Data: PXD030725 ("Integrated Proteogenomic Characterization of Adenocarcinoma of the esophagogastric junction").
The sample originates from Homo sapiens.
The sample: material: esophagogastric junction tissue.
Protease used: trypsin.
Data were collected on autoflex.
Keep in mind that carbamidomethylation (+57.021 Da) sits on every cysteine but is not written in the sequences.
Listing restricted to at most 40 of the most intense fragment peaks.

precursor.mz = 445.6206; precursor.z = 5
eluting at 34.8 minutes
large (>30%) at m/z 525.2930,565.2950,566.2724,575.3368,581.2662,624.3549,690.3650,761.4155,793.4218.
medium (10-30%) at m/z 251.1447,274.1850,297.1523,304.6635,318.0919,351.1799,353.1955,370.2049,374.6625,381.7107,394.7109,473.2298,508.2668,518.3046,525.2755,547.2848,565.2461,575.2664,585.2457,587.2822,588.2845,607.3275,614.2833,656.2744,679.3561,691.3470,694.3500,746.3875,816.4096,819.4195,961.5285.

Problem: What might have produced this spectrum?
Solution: (pyro)-QGIFHIHEACSSIHVNHVR [confident]

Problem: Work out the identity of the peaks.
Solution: 624.3549 y(5) | 525.2930 y(4) | 566.2724 b(5) | 761.4155 y(6) | 473.2298 b(8)++ | 274.1850 y(2) | 679.3561 b(6) | 508.2668 y(4)-NH3 | 816.4096 b(7) | 961.5285 y(8) | 607.3275 y(5)-NH3

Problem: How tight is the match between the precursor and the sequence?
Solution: Since the calculated m/z is 445.6224, the error works out to -4.0 ppm.

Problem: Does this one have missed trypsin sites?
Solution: Count: 0.